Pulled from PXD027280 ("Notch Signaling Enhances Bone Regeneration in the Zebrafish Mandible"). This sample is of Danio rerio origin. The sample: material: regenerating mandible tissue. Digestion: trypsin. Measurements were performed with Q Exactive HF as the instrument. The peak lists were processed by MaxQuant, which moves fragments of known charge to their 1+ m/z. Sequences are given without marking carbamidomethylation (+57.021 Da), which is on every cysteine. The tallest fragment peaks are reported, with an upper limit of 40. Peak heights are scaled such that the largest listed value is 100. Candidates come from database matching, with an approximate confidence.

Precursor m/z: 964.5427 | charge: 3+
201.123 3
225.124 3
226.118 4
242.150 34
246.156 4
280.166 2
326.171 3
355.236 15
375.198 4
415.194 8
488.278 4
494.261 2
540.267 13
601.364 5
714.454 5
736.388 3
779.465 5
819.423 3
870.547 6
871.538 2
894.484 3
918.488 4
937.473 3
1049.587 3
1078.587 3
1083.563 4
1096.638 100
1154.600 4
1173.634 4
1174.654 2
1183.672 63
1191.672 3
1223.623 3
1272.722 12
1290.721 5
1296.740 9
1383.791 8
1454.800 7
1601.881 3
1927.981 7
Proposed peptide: IQIPLDVDPVTVFASLSPEGVLIIEAR (confident, 99%)
Error: +0.2 ppm; Matched intensity: 85%; Backbone bonds with an ion: 17 of 26; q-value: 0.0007; Species: Danio rerio; Order taken from the database: I1-Q2, P4-V7, P9-T11, P18-E19, G20-V21, A26-R27
Annotated peaks:
201.123 3 int(VT)
225.124 3 b2-NH3
226.118 4 none
242.150 34 b2
246.156 4 y2
280.166 2 none
326.171 3 int(PLD)
355.236 15 b3
375.198 4 y3
415.194 8 none
488.278 4 y4
494.261 2 none
540.267 13 int(PLDVD)
601.364 5 y5
714.454 5 y6
736.388 3 none
779.465 5 b7
819.423 3 none
870.547 6 y8
871.538 2 none
894.484 3 b8
918.488 4 none
937.473 3 none
1049.587 3 none
1078.587 3 none
1083.563 4 none
1096.638 100 y10
1154.600 4 none
1173.634 4 b11-H2O
1174.654 2 b11-NH3
1183.672 63 y11
1191.672 3 b11
1223.623 3 none
1272.722 12 b12-H2O
1290.721 5 b12
1296.740 9 y12
1383.791 8 y13
1454.800 7 y14
1601.881 3 y15
1927.981 7 none